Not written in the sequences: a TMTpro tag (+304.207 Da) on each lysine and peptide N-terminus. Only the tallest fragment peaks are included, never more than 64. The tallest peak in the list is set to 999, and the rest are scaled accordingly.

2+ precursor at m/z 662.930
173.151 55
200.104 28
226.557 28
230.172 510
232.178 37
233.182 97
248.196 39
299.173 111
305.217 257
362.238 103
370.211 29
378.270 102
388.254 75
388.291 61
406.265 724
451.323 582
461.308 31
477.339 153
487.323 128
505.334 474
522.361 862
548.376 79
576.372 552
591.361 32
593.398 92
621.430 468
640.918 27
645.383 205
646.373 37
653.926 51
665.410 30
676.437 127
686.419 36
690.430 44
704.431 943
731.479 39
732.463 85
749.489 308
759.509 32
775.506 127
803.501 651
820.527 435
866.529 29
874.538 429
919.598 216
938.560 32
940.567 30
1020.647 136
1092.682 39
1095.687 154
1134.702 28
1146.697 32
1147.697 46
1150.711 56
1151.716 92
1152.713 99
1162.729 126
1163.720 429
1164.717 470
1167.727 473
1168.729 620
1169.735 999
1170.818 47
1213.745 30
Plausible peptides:
1. TVAQVAK [99%]
Modified residues: only the fixed ones | Molecular formula: C47[13C]14H107N11[15N]4O16 | Cleavages seen: 6 of 6 | From protein: Chitinase domain-containing protein 1 (Chid1, Q922Q9) | Position in protein: 176-182 | Neutral mass: 1323.845 Da | Order taken from the database: none
Annotated peaks: 200.104 [internal-AQ]; 299.173 [internal-VAQ]; 305.217 [tag ion]; 370.211 [internal-AQVA]; 378.270 [a1]; 406.265 [b1]; 451.323 [y1]; 477.339 [a2]; 487.323 [b2-H2O]; 505.334 [b2]; 522.361 [y2]; 548.376 [a3]; 576.372 [b3]; 621.430 [y3]; 653.926 [prec-H2O^2]; 676.437 [a4]; 686.419 [b4-H2O]; 704.431 [b4]; 731.479 [y4-H2O]; 732.463 [y4-NH3]; 749.489 [y4]; 775.506 [a5]; 803.501 [b5]; 820.527 [y5]; 874.538 [b6]; 919.598 [y6]

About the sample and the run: Taxonomy: Mus musculus. Sample details: run type: fraction series; material: hippocampus; fraction: 1. Digestion enzyme: trypsin. Precursors were fragmented using HCD; instrument: Orbitrap Exploris 480.